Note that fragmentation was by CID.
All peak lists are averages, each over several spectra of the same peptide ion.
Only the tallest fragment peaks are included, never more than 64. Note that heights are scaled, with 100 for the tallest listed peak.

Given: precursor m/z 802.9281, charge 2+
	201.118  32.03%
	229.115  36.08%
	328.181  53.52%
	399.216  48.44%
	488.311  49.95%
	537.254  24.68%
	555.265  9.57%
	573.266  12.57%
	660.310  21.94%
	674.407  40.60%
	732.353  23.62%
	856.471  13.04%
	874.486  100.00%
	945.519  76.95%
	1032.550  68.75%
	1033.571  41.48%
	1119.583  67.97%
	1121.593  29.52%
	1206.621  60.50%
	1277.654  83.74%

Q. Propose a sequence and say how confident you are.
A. {"DLVASSSAAESVSLLR": "99%"}

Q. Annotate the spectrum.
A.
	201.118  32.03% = a2
	229.115  36.08% = b2
	328.181  53.52% = b3
	399.216  48.44% = b4
	488.311  49.95% = y4
	537.254  24.68% = n/a
	555.265  9.57% = b6-H2O
	573.266  12.57% = n/a
	660.310  21.94% = b7
	674.407  40.60% = y6
	732.353  23.62% = n/a
	856.471  13.04% = y8-H2O
	874.486  100.00% = y8
	945.519  76.95% = y9
	1032.550  68.75% = y10
	1033.571  41.48% = n/a
	1119.583  67.97% = y11
	1121.593  29.52% = n/a
	1206.621  60.50% = y12
	1277.654  83.74% = y13

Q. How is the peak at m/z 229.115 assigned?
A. Identity of m/z 229.115: b2 - the first 2 residues (DL), charge 1+.

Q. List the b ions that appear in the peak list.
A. b2, b3, b4 and b7.

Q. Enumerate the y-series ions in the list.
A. y4, y6, y8, y9, y10, y11, y12 and y13.